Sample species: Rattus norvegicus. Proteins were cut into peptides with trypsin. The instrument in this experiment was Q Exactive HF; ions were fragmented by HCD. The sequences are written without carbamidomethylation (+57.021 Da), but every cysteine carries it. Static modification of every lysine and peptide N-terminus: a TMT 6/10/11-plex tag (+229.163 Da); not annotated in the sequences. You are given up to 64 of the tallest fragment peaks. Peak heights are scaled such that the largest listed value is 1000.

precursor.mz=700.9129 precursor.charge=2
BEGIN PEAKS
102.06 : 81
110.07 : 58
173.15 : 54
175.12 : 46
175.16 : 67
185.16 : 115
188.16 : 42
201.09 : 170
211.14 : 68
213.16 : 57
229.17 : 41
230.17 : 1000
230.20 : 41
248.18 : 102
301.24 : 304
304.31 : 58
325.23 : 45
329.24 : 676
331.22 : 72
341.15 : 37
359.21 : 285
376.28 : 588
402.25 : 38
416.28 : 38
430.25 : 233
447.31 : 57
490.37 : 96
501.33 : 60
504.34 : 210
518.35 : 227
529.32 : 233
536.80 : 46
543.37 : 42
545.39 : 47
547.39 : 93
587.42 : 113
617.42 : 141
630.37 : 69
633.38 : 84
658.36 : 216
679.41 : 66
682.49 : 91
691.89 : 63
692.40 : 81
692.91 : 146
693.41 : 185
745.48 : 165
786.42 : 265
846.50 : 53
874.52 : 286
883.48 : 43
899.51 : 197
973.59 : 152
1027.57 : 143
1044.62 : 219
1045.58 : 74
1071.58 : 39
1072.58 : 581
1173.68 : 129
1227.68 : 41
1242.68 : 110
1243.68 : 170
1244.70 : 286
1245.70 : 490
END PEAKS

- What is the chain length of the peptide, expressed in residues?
  9 residues in total.

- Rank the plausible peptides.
  VPENVDAAK (confident, 99%)

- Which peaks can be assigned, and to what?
  y1 376.28 | y2 447.31 | y3 518.35 | y4 633.38 | y6 846.50 | y8 1072.58 | y8²⁺ 536.80 | b1 329.24 | b6 883.48 | y3-NH3 501.33 | a1 301.24 | precursor-NH3²⁺ 692.40 | internal PEN 341.15 | imm. E 102.06 | cleaved tag 230.17

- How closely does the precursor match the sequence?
  The m/z should be 700.9111 in theory, so the error is +2.5 ppm.